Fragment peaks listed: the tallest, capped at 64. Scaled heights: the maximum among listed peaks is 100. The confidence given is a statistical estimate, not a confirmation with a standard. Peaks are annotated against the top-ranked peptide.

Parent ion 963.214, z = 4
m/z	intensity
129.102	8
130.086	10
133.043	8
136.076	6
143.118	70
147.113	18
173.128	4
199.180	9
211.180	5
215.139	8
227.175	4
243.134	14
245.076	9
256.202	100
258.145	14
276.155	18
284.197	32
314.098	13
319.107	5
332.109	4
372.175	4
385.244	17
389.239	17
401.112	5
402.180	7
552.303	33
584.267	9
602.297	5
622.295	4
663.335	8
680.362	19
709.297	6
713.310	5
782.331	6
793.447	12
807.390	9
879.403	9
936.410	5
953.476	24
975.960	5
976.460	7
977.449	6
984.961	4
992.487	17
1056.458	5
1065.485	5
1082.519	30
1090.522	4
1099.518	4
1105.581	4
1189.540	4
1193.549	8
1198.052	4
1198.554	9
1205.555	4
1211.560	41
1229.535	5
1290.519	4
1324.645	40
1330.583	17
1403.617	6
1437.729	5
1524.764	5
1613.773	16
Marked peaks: y(1) (147.113), y(2) (276.155), y(3) (389.239), y(4) (552.303), y(5) (680.362), y(6) (793.447), y(7) (953.476), y(8) (1082.519), y(9) (1211.560), y(10) (1324.645), y(11) (1437.729), y(12) (1524.764), b(2) (284.197), b(3) (385.244), b(5) (602.297), b(7) (879.403), b(8) (992.487), b(14) (1613.773), b(14)++ (807.390), b(18)++ (984.961), y(1)-H2O (129.102), y(1)-NH3 (130.086), y(2)-H2O (258.145), y(5)-NH3 (663.335), y(8)-NH3 (1065.485), y(9)-H2O (1193.549), b(18)-H2O++ (975.960), b(18)-NH3++ (976.460), b(22)-H2O++ (1198.052), b(22)-NH3++ (1198.554), a(1) (143.118), a(2) (256.202), int(IL-CO) (199.180), int(IT) (215.139), int(IL) (227.175), int(LE) (243.134), int(DE) (245.076), int(DES-H2O) (314.098), int(TGC[Carbamidomethyl]) (319.107), int(DES) (332.109), int(LEE) (372.175), int(C[Carbamidomethyl]LQ) (402.180), int(PNSGLD) (584.267), Imm-C(cam) (133.043), Imm-Y (136.076)
Shortlist:
* [Carbamidomethyl]-LITGC[Carbamidomethyl]YNILANHADPNSGLDESILEEC[Carbamidomethyl]LQYLEK, likely

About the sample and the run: Proteins were proteolysed with trypsin. Fragmentation was carried out by HCD, with Orbitrap Exploris 480 as the instrument.